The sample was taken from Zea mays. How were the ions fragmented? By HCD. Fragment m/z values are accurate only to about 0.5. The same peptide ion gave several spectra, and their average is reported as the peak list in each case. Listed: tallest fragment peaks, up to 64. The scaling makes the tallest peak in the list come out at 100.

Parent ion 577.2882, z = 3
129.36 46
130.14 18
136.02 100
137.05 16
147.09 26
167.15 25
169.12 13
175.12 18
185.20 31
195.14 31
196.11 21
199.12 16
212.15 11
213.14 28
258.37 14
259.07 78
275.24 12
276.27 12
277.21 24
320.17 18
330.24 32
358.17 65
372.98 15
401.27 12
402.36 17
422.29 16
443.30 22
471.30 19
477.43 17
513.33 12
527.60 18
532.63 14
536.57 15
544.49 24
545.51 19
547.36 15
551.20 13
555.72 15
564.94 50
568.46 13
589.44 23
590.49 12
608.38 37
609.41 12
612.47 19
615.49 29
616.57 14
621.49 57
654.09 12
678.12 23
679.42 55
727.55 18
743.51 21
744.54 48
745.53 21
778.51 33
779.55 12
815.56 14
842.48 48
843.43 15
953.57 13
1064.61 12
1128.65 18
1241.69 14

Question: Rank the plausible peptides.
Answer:
1. EM[Oxidation]VILGTQYAGEM[Oxidation]KK (almost certain, 99%)

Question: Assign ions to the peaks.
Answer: 147.09: y1, 275.24: y2, 422.29: y3, 608.38: y5, 679.42: y6, 842.48: y7, 536.57: y9++, 1128.65: y10, 564.94: y10++, 1241.69: y11, 621.49: y11++, 678.12: y12++, 727.55: y13++, 277.21: b2, 330.24: b6++, 612.47: y11-H2O++, 259.07: b2-H2O, 471.30: b4-H2O, 358.17: y9+++ or b3-H2O, 136.02: immonium Y, 609.41: y5 13C, 843.43: y7 13C

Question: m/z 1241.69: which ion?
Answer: m/z 1241.69 is identified as y11, representing the last 11 residues (LGTQYAGEMKK), charge 1+.